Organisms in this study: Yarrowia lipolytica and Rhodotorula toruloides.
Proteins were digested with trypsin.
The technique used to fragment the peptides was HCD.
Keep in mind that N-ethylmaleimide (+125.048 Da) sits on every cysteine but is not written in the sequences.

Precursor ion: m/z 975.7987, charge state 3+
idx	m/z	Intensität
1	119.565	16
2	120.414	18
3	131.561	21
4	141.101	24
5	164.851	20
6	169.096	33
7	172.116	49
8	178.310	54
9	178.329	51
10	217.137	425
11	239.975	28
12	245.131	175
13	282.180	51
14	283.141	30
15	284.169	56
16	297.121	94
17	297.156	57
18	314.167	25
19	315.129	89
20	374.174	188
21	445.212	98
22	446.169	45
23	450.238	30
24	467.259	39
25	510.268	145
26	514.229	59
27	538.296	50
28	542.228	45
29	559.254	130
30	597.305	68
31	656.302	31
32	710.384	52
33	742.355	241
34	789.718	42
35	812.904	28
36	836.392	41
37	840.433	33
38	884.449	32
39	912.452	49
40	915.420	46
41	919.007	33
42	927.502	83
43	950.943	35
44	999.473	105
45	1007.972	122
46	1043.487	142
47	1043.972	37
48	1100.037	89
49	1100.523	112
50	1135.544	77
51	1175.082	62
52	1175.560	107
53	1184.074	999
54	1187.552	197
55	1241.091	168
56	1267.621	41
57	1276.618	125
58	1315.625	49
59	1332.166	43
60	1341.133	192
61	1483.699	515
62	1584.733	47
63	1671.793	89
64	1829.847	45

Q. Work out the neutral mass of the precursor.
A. 2924.374 Da, calculated as (m/z − 1.00728) × 3.

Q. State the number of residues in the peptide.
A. 29 residues in total.

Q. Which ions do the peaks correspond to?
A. 141.101 = int(PA-CO); 169.096 = int(PA); 217.137 = a2; 245.131 = b2; 282.180 = int(PAL); 283.141 = int(ANP); 284.169 = y2; 297.121 = int(EAN-H2O); 297.156 = int(PAQ); 315.129 = int(EAN); 374.174 = b3; 445.212 = b4; 467.259 = int(PALAN); 510.268 = y4; 538.296 = int(PALANA); 542.228 = b5-NH3; 559.254 = b5; 597.305 = y5; 656.302 = b6; 710.384 = y6; 742.355 = y14^2; 836.392 = y16^2; 840.433 = b8; 912.452 = y8; 915.420 = y18^2; 950.943 = y19^2; 999.473 = y9; 1007.972 = y20^2; 1043.487 = y21^2; 1100.037 = y22^2; 1100.523 = y10; 1135.544 = y23^2; 1175.082 = y24-H2O^2; 1175.560 = y24-NH3^2; 1184.074 = y24^2; 1187.552 = y11; 1241.091 = y25^2; 1267.621 = y26-H2O^2; 1276.618 = y26^2; 1315.625 = y12; 1341.133 = y27^2; 1483.699 = y14; 1584.733 = y15; 1671.793 = y16; 1829.847 = y18

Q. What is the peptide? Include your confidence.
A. MIEANPALANASASTPAQSTSSDLSPEHK - high, 99%

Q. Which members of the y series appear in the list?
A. y2, y4, y5, y6, y8, y9, y10, y11, y12, y14, y15, y16, y18, y19, y20, y21, y22, y23, y24, y25, y26 and y27.

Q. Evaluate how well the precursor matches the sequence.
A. The calculated value is m/z 975.8013, and the resulting error is -2.7 ppm.

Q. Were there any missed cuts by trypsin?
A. Missed cleavages: none.

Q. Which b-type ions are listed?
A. b2, b3, b4, b5, b6 and b8.